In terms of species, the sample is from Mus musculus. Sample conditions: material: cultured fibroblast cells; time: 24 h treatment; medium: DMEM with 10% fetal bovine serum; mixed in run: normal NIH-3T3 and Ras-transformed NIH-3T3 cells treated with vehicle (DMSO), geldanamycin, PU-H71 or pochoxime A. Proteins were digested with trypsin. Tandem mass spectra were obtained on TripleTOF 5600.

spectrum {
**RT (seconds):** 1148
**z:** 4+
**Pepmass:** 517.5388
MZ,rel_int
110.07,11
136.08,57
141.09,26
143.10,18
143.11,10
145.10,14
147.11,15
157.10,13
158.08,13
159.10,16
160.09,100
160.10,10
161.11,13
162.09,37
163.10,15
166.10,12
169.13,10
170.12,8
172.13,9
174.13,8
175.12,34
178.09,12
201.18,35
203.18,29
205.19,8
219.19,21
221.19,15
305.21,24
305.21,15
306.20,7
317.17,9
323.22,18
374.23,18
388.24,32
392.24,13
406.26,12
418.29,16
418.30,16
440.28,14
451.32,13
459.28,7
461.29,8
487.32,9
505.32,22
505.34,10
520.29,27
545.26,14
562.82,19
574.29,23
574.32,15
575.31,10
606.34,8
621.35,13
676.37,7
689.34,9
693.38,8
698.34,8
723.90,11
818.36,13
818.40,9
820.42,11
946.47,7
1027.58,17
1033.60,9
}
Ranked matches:
- [iTRAQ8plex]-TNTPVK[iTRAQ8plex]EDWNVR	0.90
PTMs: an iTRAQ 8-plex tag on the N-terminus and an iTRAQ 8-plex tag on K6
Monoisotopic mass: 2066.1370 Da
Error: -5.3 ppm
Intensity explained: 13%
Bond coverage: 6 of 11
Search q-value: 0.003
Protein: General transcription factor II-I (Gtf2i, Q9ESZ8)
Position in protein: 556-567
Organism: Mus musculus
Order taken from the database: P4-K6, D8-V11
Peak identities:
y1 175.12
y5 689.34
y6 818.36
y9++ 723.90
b1 406.26
b2 520.29
b3 621.35
tag ion 305.21